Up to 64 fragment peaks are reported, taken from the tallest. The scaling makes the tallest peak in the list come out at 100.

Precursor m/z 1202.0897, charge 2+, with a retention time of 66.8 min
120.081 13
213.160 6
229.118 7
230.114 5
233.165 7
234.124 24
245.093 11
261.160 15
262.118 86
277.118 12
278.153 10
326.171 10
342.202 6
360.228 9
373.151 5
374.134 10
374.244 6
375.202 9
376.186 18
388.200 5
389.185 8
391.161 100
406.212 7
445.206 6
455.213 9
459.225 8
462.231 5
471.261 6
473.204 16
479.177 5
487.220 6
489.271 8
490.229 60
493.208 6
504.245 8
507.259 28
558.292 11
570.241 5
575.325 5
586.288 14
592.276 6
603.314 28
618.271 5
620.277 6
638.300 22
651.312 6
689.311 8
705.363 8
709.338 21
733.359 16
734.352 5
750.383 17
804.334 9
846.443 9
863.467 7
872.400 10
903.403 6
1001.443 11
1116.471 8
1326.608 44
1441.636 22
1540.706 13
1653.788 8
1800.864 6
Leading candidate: NFEVLFLVDPIDEYAMTQMK (prob. 99%)
Modifications: none
Calculated mass: 2402.1538 Da
Explained intensity: 86%
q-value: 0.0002
Measured neutral mass: 2402.165 Da
Residues whose order the peaks leave open: N1-F2, P10-I11, M19-K20
Assigned peaks:
- y2, 278.153
- y3, 406.212
- y4, 507.259
- y5, 638.300
- y6, 709.338
- y7, 872.400
- y8, 1001.443
- y9, 1116.471
- y11, 1326.608
- y12, 1441.636
- y13, 1540.706
- y14, 1653.788
- y15, 1800.864
- b2, 262.118
- b3, 391.161
- b4, 490.229
- b5, 603.314
- b6, 750.383
- b7, 863.467
- y3-H2O, 388.200
- y3-NH3, 389.185
- b2-NH3, 245.093
- b3-H2O, 373.151
- b3-NH3, 374.134
- b4-NH3, 473.204
- b5-NH3, 586.288
- b6-NH3, 733.359
- b7-NH3, 846.443
- a2, 234.124
- internal-VL, 213.160
- internal-EV, 229.118
- internal-TQ, 230.114
- internal-LF-CO, 233.165
- internal-LF, 261.160
- internal-FE, 277.118
- internal-DPI, 326.171
- internal-EVL, 342.202
- internal-VLF, 360.228
- internal-LFL, 374.244
- internal-FEV, 376.186
- internal-PIDE, 455.213
- internal-DEYA, 479.177
- internal-FEVL, 489.271
- internal-PIDEYA, 689.311
- imm. F, 120.081

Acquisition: Enzyme: trypsin. Fragmentation by HCD; spectra measured on Q Exactive.